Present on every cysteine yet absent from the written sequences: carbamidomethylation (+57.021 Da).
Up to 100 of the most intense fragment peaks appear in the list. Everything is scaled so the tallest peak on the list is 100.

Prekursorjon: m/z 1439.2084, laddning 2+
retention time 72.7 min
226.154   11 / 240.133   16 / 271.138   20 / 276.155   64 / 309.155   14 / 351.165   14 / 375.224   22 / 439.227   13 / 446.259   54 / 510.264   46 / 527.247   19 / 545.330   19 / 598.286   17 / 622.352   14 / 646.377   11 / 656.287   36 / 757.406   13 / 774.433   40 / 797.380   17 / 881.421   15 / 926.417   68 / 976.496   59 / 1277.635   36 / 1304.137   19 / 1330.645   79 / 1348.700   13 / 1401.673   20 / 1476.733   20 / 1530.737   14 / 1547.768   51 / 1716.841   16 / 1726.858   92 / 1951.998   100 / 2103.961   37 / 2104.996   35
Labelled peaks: 226.154 [internal PK], 240.133 [internal APA], 271.138 [b3], 276.155 [y2], 351.165 [b4-NH3], 375.224 [y3], 439.227 [b5], 446.259 [y4], 510.264 [b6], 527.247 [internal PAASAE], 545.330 [y5], 622.352 [internal PKPVEA], 646.377 [y6], 757.406 [y7-NH3], 774.433 [y7], 797.380 [b9], 926.417 [b10], 976.496 [y9], 1304.137 [y26^2], 1330.645 [y13], 1401.673 [y14], 1476.733 [b15], 1530.737 [y15], 1547.768 [b16], 1726.858 [y17], 1951.998 [y19], 2103.961 [b22]
Proposed peptide: AQAPAASAEEPKPVEAPAAN[Deamidated]SDQTVAVKE [very likely, 90%]
Modifications: deamidation on N20; Elemental formula: C122H197N33O47; Calculated monoisotopic mass: 2876.4040 Da; Precursor mass error: -0.6 ppm; Bonds covered: 16 of 28; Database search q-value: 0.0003; Precursor neutral mass: 2876.402 Da; Order not fixed by the main ion series: A1-A3, P4-A5, S7-E9, P11-K12, P13-V14, P17-N20, S21-D22, K28-E29

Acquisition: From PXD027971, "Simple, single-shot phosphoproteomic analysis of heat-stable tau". Species listed for the study: Macaca mulatta and Rattus norvegicus. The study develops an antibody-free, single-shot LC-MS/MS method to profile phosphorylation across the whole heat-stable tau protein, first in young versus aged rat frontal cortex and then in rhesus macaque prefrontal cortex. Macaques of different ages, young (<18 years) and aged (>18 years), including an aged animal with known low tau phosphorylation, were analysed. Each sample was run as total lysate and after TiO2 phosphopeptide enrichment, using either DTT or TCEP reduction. Conditions of this sample: material: dorsolateral prefrontal cortex; time: 25.3 years of age; age group: aged; extract: heat-stable fraction, total lysate (unenriched). Enzyme: trypsin. The experiment used Q Exactive as its mass spectrometer.